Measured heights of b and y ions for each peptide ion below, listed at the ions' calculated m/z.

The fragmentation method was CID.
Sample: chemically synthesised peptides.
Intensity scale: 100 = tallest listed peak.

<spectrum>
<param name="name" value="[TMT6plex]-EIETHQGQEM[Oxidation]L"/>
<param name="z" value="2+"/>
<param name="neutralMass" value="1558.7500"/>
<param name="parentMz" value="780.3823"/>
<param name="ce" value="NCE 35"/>
<mz>1281.627 1152.585 1088.468 1024.526 967.505 959.425 858.377 839.446 721.319 714.835 702.387 641.317 601.339 593.260 576.796 536.238 512.767 484.256 472.297 408.180 359.213 279.137</mz>
<i>6 9 6 11 40 17 9 43 20 86 26 100 29 17 29 6 9 11 6 6 6 6</i>
<assignment>"b9" "b8" "y9" "b7" "b6" "y8" "y7" "b5" "y6" "b10++" "b4" "b9++" "b3" "y5" "b8++" "y4" "b7++" "b6++" "b2" "y3" "b1" "y2"</assignment>
</spectrum>

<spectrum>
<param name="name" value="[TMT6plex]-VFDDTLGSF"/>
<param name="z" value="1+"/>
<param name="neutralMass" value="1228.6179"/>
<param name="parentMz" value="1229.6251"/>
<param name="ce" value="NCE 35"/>
<mz>1064.546 977.514 920.493 901.394 807.409 706.361 591.334 476.307</mz>
<i>58 52 64 2 50 100 59 9</i>
<assignment>"b8" "b7" "b6" "y8" "b5" "b4" "b3" "b2"</assignment>
</spectrum>

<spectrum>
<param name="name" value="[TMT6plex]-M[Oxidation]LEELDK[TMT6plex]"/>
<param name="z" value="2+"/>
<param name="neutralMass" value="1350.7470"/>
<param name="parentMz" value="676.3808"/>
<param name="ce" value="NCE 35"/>
<mz>976.486 975.556 862.472 861.459 748.375 733.429 604.387 491.303 490.290 377.206 376.276</mz>
<i>42 12 11 12 11 12 21 9 5 25 100</i>
<assignment>"b6" "y6" "y5" "b5" "b4" "y4" "y3" "y2" "b2" "b1" "y1"</assignment>
</spectrum>

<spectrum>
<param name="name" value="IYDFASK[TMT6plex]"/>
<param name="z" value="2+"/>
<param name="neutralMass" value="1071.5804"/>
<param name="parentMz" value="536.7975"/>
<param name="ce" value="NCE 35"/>
<mz>959.504 796.440 697.319 681.413 610.287 480.255 463.308 398.724 392.182 376.276 277.155</mz>
<i>1 55 13 26 48 8 100 4 33 50 15</i>
<assignment>"y6" "y5" "b6" "y4" "b5" "y6++" "y2" "y5++" "b3" "y1" "b2"</assignment>
</spectrum>

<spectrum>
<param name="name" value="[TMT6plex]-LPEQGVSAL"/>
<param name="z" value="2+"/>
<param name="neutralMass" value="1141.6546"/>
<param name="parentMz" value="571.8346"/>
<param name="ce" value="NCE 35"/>
<mz>1011.567 940.530 853.498 800.415 754.430 697.408 446.261 343.254 290.171 203.139</mz>
<i>5 21 100 26 11 11 5 42 32 5</i>
<assignment>"b8" "b7" "b6" "y8" "b5" "b4" "y5" "b1" "y3" "y2"</assignment>
</spectrum>

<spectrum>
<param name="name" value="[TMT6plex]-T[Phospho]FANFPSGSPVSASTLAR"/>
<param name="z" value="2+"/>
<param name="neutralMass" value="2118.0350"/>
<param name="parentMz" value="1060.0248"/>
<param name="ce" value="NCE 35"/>
<mz>1944.931 1760.809 1708.865 1659.762 1572.730 1561.797 1501.693 1490.760 1414.661 1376.717 1315.592 1229.648 1218.539 1132.596 1131.507 1074.486 1045.564 988.542 987.454 901.510 890.401 854.936 804.457 781.402 745.884 743.333 705.389 688.862 629.290 618.357 615.328 558.253 547.320 460.288 411.184 359.240</mz>
<i>5 2 23 1 3 13 1 23 6 31 1 100 4 5 2 1 9 19 7 32 42 4 3 2 2 23 11 3 21 6 1 7 5 14 8 3</i>
<assignment>"b17" "b15" "y17" "b14" "b13" "y16" "b12" "y15" "b11" "y14" "b10" "y13" "b9" "y12" "b8" "b7" "y11" "y10" "b6" "y9" "b5" "y17++" "y8" "y16++" "y15++" "b4" "y7" "y14++" "b3" "y6" "y13++" "b2" "y5" "y4" "b1" "y3"</assignment>
</spectrum>

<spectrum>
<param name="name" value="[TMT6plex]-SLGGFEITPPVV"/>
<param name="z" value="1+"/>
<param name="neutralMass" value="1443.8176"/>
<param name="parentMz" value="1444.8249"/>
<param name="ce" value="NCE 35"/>
<mz>1327.746 1131.625 1034.572 933.524 820.440 691.398 544.329 487.308</mz>
<i>14 2 100 35 26 6 2 1</i>
<assignment>"b11" "b9" "b8" "b7" "b6" "b5" "b4" "b3"</assignment>
</spectrum>

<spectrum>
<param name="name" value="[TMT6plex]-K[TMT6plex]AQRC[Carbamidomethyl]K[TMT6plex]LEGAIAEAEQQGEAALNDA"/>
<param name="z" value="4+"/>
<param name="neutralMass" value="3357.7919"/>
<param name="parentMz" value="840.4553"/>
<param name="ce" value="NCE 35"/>
<mz>1172.175 1090.589 1052.246 1016.464 1014.232 976.537 972.095 952.858 929.179 886.165 880.034 867.158 851.524 824.472 781.786 738.771 715.092 672.078 648.399 610.704 574.283 568.018 432.209 319.125</mz>
<i>1 2 13 1 51 100 1 61 22 4 1 30 2 5 12 8 62 5 4 1 1 3 2 2</i>
<assignment>"b15++" "b24+++" "b23+++" "y10" "b22+++" "b21+++" "b11++" "b20+++" "b19+++" "b18+++" "b9++" "b17+++" "b8++" "b16+++" "b15+++" "b14+++" "b13+++" "b12+++" "b11+++" "b10+++" "y6" "b8+++" "y4" "y3"</assignment>
</spectrum>

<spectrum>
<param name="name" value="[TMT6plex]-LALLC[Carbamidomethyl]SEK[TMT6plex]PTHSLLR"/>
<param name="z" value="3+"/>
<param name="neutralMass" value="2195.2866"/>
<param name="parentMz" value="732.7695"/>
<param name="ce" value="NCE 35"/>
<mz>1309.779 1180.736 1016.565 1011.595 955.053 927.527 898.511 892.009 887.522 854.995 835.466 823.478 800.490 786.465 778.924 726.426 698.909 687.415 655.393 640.460 625.378 590.872 527.375 488.319 414.291 401.287 343.254 313.193</mz>
<i>23 10 29 84 32 77 16 32 16 19 61 87 10 16 35 10 45 100 16 32 19 84 52 16 26 3 45 6</i>
<assignment>"y9" "y8" "b7" "b14++" "b13++" "y14++" "b12++" "y13++" "b6" "b11++" "y12++" "y7" "b5" "b10++" "y11++" "y6" "y10++" "b8++" "y9++" "b4" "y5" "y8++" "b3" "y4" "b2" "y3" "b1" "y5++"</assignment>
</spectrum>